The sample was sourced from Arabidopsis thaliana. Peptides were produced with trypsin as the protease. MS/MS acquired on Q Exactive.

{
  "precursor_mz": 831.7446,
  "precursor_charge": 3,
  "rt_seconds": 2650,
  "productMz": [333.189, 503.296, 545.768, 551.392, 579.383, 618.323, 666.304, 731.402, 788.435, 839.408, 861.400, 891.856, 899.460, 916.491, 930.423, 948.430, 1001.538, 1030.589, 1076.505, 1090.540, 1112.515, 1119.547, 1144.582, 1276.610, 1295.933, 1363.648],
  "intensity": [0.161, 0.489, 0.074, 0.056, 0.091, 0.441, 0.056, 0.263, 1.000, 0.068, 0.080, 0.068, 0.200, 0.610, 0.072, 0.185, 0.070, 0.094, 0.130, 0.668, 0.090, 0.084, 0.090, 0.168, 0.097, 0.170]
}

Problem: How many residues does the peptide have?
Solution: 23 residues in total.

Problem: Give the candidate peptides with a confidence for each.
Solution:
1. GLVPLVGSYDESWC(pam)QGLDGLASR: 90%

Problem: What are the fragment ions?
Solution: 333.189 = y3 | 503.296 = y5 | 545.768 = y10++ | 551.392 = a6 | 579.383 = b6 | 618.323 = y6 | 731.402 = y7 | 788.435 = y8 | 899.460 = y9-NH3 | 916.491 = y9 | 1001.538 = b10 | 1090.540 = y10 | 1112.515 = y20++ | 1276.610 = y11 | 1363.648 = y12

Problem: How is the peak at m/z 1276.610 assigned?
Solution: mz=1276.610; ion=y11; description=the last 11 residues (WCQGLDGLASR), charge 1+